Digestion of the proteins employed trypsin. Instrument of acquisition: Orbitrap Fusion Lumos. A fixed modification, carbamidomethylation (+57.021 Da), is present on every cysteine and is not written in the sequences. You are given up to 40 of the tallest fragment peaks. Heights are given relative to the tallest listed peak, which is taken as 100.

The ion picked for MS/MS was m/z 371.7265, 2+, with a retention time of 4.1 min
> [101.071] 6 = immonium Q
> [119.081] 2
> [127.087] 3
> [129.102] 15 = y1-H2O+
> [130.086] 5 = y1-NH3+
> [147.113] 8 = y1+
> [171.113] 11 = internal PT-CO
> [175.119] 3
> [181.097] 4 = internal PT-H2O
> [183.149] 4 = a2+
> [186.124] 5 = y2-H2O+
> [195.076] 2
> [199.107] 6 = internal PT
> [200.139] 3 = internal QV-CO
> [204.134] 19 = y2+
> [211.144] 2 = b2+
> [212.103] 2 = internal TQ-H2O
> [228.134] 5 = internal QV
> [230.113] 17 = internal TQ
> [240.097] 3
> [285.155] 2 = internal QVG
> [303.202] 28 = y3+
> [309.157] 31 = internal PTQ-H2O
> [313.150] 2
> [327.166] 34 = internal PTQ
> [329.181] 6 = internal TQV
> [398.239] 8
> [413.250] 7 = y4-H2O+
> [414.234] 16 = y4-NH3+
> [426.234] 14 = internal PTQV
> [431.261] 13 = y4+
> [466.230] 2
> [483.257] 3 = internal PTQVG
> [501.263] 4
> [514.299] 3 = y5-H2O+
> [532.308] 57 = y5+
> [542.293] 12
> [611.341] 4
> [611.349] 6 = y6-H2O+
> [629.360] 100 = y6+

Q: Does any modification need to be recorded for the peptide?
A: No.

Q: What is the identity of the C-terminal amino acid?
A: Lysine, K.

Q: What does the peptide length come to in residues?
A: 7 amino acid residues.

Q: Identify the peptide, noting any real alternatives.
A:
1) IPTQVGK (almost certain)

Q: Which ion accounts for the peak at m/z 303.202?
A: For m/z 303.202, the assignment is y3+: the last 3 residues (VGK), charge 1+.

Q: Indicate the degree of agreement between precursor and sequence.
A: Error in ppm: -0.1 (calculated m/z 371.7265).

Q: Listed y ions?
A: y1, y2, y3, y4, y5 and y6.